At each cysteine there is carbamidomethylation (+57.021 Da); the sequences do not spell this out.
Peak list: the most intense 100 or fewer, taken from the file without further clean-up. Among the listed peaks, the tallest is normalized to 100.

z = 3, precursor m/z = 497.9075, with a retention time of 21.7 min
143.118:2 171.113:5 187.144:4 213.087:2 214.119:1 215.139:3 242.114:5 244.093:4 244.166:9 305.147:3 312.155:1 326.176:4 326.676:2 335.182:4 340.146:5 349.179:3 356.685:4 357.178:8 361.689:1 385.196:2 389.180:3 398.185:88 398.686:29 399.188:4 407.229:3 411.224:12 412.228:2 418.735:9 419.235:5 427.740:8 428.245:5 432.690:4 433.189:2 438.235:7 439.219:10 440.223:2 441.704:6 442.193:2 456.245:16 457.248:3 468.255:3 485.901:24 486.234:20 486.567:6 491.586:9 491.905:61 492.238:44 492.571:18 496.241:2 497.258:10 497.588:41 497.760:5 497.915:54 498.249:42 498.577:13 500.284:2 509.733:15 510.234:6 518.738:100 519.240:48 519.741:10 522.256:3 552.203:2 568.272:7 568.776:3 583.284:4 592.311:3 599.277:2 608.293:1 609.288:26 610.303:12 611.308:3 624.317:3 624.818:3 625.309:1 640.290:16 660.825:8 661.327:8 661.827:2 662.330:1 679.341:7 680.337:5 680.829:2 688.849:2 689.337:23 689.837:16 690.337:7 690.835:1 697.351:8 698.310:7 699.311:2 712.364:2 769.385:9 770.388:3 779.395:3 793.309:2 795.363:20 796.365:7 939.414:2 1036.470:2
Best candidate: QDLVPGSPDDSHPK
Confidence: confident
Formula: C63H98N18O24
Monoisotopic mass: 1490.7001 Da
Cleavages seen: 10 of 13
Measured neutral mass: 1490.701 Da
Fragment annotation: 213.09 = PD internal, 242.11 = PGS internal, 244.09 = b2, 244.17 = y2, 340.15 = b3-NH3, 357.18 = b3, 389.18 = y7-H2O^2, 398.19 = y7^2, 398.69 = y7^2 iso1, 399.19 = y7^2 iso2, 438.24 = b4-H2O, 439.22 = b4-NH3, 440.22 = b4-NH3 iso1, 441.70 = y8^2, 456.25 = b4, 457.25 = b4 iso1, 468.26 = y4, 491.91 = p-H2O^3, 492.24 = p-H2O^3 iso1, 492.57 = p-H2O^3 iso2, 509.73 = y10-H2O^2, 510.23 = y10-H2O^2 iso1, 518.74 = y10^2, 519.24 = y10^2 iso1, 519.74 = y10^2 iso2, 552.20 = PDDSH internal, 568.27 = y11^2, 568.78 = y11^2 iso1, 583.28 = y5, 592.31 = b6-H2O, 679.34 = b7-H2O, 697.35 = b7, 698.31 = y6, 699.31 = y6 iso1, 795.36 = y7, 796.37 = y7 iso1, 939.41 = y9, 1036.47 = y10

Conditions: The data were collected using HCD fragmentation. These are synthetic peptides, not a digest.